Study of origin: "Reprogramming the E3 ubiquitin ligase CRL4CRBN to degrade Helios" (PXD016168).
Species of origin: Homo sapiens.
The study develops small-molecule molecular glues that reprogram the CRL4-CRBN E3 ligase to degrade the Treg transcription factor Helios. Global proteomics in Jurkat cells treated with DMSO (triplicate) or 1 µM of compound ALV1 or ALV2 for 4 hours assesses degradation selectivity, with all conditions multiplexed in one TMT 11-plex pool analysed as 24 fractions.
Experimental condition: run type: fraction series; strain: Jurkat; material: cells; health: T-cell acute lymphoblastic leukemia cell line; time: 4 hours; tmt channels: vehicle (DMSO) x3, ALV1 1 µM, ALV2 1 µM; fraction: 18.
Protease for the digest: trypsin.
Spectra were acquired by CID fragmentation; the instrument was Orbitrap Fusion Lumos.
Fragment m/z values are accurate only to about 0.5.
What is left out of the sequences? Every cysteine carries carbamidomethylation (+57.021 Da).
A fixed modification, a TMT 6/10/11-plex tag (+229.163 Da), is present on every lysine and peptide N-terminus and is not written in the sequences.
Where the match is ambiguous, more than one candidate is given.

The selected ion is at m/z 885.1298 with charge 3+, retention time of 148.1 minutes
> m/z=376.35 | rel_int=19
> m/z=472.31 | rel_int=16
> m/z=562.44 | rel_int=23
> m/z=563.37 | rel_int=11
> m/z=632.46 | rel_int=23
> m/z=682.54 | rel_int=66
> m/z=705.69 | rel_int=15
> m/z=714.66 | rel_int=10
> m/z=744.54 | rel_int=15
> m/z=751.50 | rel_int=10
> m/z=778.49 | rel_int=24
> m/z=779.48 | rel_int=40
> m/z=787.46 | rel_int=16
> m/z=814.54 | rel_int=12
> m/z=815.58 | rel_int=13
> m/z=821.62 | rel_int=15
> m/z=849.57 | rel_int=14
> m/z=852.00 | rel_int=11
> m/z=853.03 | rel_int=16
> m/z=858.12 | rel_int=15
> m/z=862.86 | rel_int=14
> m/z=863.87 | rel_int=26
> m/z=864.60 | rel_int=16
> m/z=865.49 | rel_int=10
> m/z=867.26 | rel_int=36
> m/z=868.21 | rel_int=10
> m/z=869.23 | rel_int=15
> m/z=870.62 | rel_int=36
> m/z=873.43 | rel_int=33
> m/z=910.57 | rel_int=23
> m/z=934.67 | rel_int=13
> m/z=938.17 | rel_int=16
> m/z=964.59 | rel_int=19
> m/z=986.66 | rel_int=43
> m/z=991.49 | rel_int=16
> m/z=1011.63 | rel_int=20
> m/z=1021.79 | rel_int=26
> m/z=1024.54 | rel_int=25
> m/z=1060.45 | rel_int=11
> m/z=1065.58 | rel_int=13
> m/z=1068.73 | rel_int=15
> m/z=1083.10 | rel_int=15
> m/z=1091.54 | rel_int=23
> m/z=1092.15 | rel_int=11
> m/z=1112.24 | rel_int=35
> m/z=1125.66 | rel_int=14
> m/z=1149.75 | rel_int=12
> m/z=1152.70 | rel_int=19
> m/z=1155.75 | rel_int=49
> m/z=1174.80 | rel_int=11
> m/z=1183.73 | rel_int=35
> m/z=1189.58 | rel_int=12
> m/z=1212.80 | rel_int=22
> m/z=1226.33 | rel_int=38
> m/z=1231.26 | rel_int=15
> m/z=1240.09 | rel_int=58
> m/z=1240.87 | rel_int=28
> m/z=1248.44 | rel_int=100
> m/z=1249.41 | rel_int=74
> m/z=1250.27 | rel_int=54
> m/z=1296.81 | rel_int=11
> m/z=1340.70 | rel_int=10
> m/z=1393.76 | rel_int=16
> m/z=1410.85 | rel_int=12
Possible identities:
  NSSNFMNTTNFQSLRPLPSIR (0.99)
Modified residues: only the fixed ones; Precursor mass error: +1.2 ppm; Matched intensity: 45%; From protein: Intermembrane lipid transfer protein VPS13B (VPS13B, Q7Z7G8); Taxon: Homo sapiens; Precursor neutral mass: 2652.368 Da; Order not shown by the fragments: Q12-S13, L14-R15, P16-L17, P18-S19
Fragment annotation:
> m/z=376.35 | rel_int=19 | assignment=unassigned
> m/z=472.31 | rel_int=16 | assignment=y4
> m/z=562.44 | rel_int=23 | assignment=unassigned
> m/z=563.37 | rel_int=11 | assignment=unassigned
> m/z=632.46 | rel_int=23 | assignment=b4
> m/z=682.54 | rel_int=66 | assignment=y6
> m/z=705.69 | rel_int=15 | assignment=y12-18(2+)
> m/z=714.66 | rel_int=10 | assignment=y12(2+)
> m/z=744.54 | rel_int=15 | assignment=b11(2+)
> m/z=751.50 | rel_int=10 | assignment=a5
> m/z=778.49 | rel_int=24 | assignment=unassigned
> m/z=779.48 | rel_int=40 | assignment=b5
> m/z=787.46 | rel_int=16 | assignment=unassigned
> m/z=814.54 | rel_int=12 | assignment=unassigned
> m/z=815.58 | rel_int=13 | assignment=y14(2+)
> m/z=821.62 | rel_int=15 | assignment=y7-17
> m/z=849.57 | rel_int=14 | assignment=unassigned
> m/z=852.00 | rel_int=11 | assignment=b13(2+)
> m/z=853.03 | rel_int=16 | assignment=unassigned
> m/z=858.12 | rel_int=15 | assignment=unassigned
> m/z=862.86 | rel_int=14 | assignment=unassigned
> m/z=863.87 | rel_int=26 | assignment=unassigned
> m/z=864.60 | rel_int=16 | assignment=unassigned
> m/z=865.49 | rel_int=10 | assignment=unassigned
> m/z=867.26 | rel_int=36 | assignment=unassigned
> m/z=868.21 | rel_int=10 | assignment=unassigned
> m/z=869.23 | rel_int=15 | assignment=unassigned
> m/z=870.62 | rel_int=36 | assignment=unassigned
> m/z=873.43 | rel_int=33 | assignment=unassigned
> m/z=910.57 | rel_int=23 | assignment=b6
> m/z=934.67 | rel_int=13 | assignment=y8-17
> m/z=938.17 | rel_int=16 | assignment=y16(2+)
> m/z=964.59 | rel_int=19 | assignment=unassigned
> m/z=986.66 | rel_int=43 | assignment=b15(2+)
> m/z=991.49 | rel_int=16 | assignment=unassigned
> m/z=1011.63 | rel_int=20 | assignment=y17(2+)
> m/z=1021.79 | rel_int=26 | assignment=unassigned
> m/z=1024.54 | rel_int=25 | assignment=b7
> m/z=1060.45 | rel_int=11 | assignment=unassigned
> m/z=1065.58 | rel_int=13 | assignment=unassigned
> m/z=1068.73 | rel_int=15 | assignment=y18(2+)
> m/z=1083.10 | rel_int=15 | assignment=unassigned
> m/z=1091.54 | rel_int=23 | assignment=b17(2+)
> m/z=1092.15 | rel_int=11 | assignment=unassigned
> m/z=1112.24 | rel_int=35 | assignment=y19(2+)
> m/z=1125.66 | rel_int=14 | assignment=b8
> m/z=1149.75 | rel_int=12 | assignment=y10-17
> m/z=1152.70 | rel_int=19 | assignment=unassigned
> m/z=1155.75 | rel_int=49 | assignment=y20(2+)
> m/z=1174.80 | rel_int=11 | assignment=b19-18(2+)
> m/z=1183.73 | rel_int=35 | assignment=b19(2+)
> m/z=1189.58 | rel_int=12 | assignment=unassigned
> m/z=1212.80 | rel_int=22 | assignment=unassigned
> m/z=1226.33 | rel_int=38 | assignment=unassigned
> m/z=1231.26 | rel_int=15 | assignment=b20-18(2+)
> m/z=1240.09 | rel_int=58 | assignment=b20(2+)
> m/z=1240.87 | rel_int=28 | assignment=unassigned
> m/z=1248.44 | rel_int=100 | assignment=unassigned
> m/z=1249.41 | rel_int=74 | assignment=unassigned
> m/z=1250.27 | rel_int=54 | assignment=unassigned
> m/z=1296.81 | rel_int=11 | assignment=y11-17
> m/z=1340.70 | rel_int=10 | assignment=b10
> m/z=1393.76 | rel_int=16 | assignment=unassigned
> m/z=1410.85 | rel_int=12 | assignment=y12-17